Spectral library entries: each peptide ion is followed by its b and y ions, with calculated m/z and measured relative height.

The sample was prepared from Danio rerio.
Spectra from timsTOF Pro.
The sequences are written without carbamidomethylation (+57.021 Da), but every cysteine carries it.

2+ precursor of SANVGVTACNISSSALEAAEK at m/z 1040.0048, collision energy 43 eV
BEGIN PEAKS
273.119, int 84 <b3>
347.193, int 53 <y3>
372.188, int 57 <b4>
418.230, int 95 <y4>
429.209, int 44 <b5>
528.278, int 100 <b6>
547.272, int 33 <y5>
629.325, int 59 <b7>
660.356, int 47 <y6>
700.362, int 11 <b8>
731.393, int 63 <y7>
818.425, int 49 <y8>
905.457, int 16 <y9>
992.490, int 37 <y10>
1087.520, int 11 <b11>
1105.573, int 28 <y11>
1219.616, int 29 <y12>
1379.647, int 13 <y13>
1450.684, int 25 <y14>
END PEAKS

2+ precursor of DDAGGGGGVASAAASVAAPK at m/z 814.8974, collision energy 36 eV
BEGIN PEAKS
231.061, int 67 <b2>
244.166, int 64 <y2>
302.098, int 50 <b3>
315.203, int 49 <y3>
359.120, int 72 <b4>
386.240, int 28 <y4>
416.141, int 24 <b5>
473.163, int 66 <b6>
485.308, int 68 <y5>
530.184, int 23 <b7>
572.340, int 47 <y6>
587.206, int 94 <b8>
643.377, int 14 <y7>
686.274, int 100 <b9>
714.414, int 50 <y8>
757.311, int 36 <b10>
785.452, int 48 <y9>
844.343, int 26 <b11>
872.484, int 57 <y10>
915.380, int 44 <b12>
943.521, int 91 <y11>
986.417, int 53 <b13>
1042.589, int 14 <y12>
1099.611, int 58 <y13>
1156.632, int 33 <y14>
1213.654, int 23 <y15>
1314.592, int 12 <b17>
END PEAKS

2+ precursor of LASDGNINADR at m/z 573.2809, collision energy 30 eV
BEGIN PEAKS
361.183, int 64 <y3>
387.187, int 66 <b4>
444.209, int 18 <b5>
475.226, int 31 <y4>
558.252, int 66 <b6>
588.310, int 80 <y5>
671.336, int 76 <b7>
702.353, int 93 <y6>
759.374, int 100 <y7>
785.379, int 27 <b8>
874.401, int 50 <y8>
961.433, int 92 <y9>
1032.470, int 59 <y10>
END PEAKS

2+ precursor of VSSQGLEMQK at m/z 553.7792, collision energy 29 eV
BEGIN PEAKS
274.140, int 10 <b3>
275.171, int 91 <y2>
402.198, int 8 <b4>
406.212, int 53 <y3>
535.254, int 31 <y4>
648.339, int 42 <y5>
701.346, int 24 <b7>
705.360, int 100 <y6>
833.419, int 31 <y7>
920.451, int 22 <y8>
1007.483, int 44 <y9>
END PEAKS

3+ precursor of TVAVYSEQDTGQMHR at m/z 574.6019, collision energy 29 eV
BEGIN PEAKS
201.123, int 23 <b2>
272.160, int 40 <b3>
312.178, int 47 <y2>
365.177, int 32 <y6++>
371.229, int 13 <b4>
422.690, int 25 <y7++>
443.218, int 50 <y3>
486.719, int 48 <y8++>
534.292, int 28 <b5>
551.241, int 49 <y9++>
571.277, int 23 <y4>
594.757, int 100 <y10++>
628.298, int 48 <y5>
676.288, int 100 <y11++>
725.823, int 46 <y12++>
729.346, int 45 <y6>
761.341, int 48 <y13++>
810.875, int 16 <y14++>
844.373, int 53 <y7>
972.432, int 45 <y8>
1101.474, int 29 <y9>
1188.506, int 19 <y10>
1351.570, int 11 <y11>
END PEAKS

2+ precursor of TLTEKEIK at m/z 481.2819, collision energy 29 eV
BEGIN PEAKS
215.139, int 24 <b2>
260.197, int 50 <y2>
316.187, int 10 <b3>
389.239, int 100 <y3>
445.229, int 18 <b4>
517.334, int 53 <y4>
573.324, int 46 <b5>
646.377, int 36 <y5>
702.367, int 26 <b6>
747.425, int 77 <y6>
815.451, int 3 <b7>
860.509, int 20 <y7>
END PEAKS

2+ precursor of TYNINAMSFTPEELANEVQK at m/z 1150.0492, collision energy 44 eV
BEGIN PEAKS
265.118, int 87 <b2>
275.171, int 78 <y2>
374.240, int 79 <y3>
379.161, int 51 <b3>
492.245, int 31 <b4>
503.282, int 27 <y4>
606.288, int 42 <b5>
617.325, int 63 <y5>
677.325, int 100 <b6>
688.362, int 61 <y6>
801.446, int 27 <y7>
808.366, int 60 <b7>
895.398, int 39 <b8>
930.489, int 37 <y8>
1143.514, int 13 <b10>
1156.584, int 37 <y10>
1257.632, int 13 <y11>
1404.701, int 58 <y12>
END PEAKS

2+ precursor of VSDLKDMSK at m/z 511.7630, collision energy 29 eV
BEGIN PEAKS
234.145, int 33 <y2>
302.135, int 58 <b3>
365.185, int 12 <y3>
480.212, int 96 <y4>
608.307, int 100 <y5>
658.341, int 55 <b6>
721.391, int 96 <y6>
789.381, int 53 <b7>
836.418, int 45 <y7>
876.413, int 71 <b8>
923.450, int 44 <y8>
END PEAKS

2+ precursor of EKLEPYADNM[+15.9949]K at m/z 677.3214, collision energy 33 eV
BEGIN PEAKS
258.145, int 37 <b2>
294.148, int 11 <y2>
371.229, int 86 <b3>
408.191, int 49 <y3>
500.271, int 100 <b4>
523.218, int 24 <y4>
594.255, int 38 <y5>
597.324, int 17 <b5>
757.319, int 29 <y6>
760.388, int 20 <b6>
831.425, int 28 <b7>
854.371, int 30 <y7>
946.452, int 27 <b8>
983.414, int 52 <y8>
1060.495, int 40 <b9>
1096.498, int 36 <y9>
END PEAKS

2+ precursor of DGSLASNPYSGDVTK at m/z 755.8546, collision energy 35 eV
BEGIN PEAKS
248.160, int 26 <y2>
260.088, int 80 <b3>
347.229, int 10 <y3>
373.172, int 100 <b4>
444.209, int 44 <b5>
462.256, int 35 <y4>
519.277, int 21 <y5>
531.241, int 33 <b6>
606.309, int 46 <y6>
645.284, int 50 <b7>
769.373, int 46 <y7>
866.425, int 19 <y8>
980.468, int 30 <y9>
1067.500, int 8 <y10>
END PEAKS

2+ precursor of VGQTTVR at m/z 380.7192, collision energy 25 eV
BEGIN PEAKS
274.187, int 86 <y2>
375.235, int 14 <y3>
386.203, int 51 <b4>
476.283, int 62 <y4>
586.320, int 15 <b6>
604.341, int 67 <y5>
661.363, int 100 <y6>
END PEAKS

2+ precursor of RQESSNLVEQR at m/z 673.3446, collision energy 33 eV
BEGIN PEAKS
303.178, int 39 <y2>
702.317, int 52 <b6>
815.401, int 67 <b7>
845.448, int 24 <y7>
914.469, int 100 <b8>
1043.512, int 33 <b9>
1189.581, int 80 <y10>
END PEAKS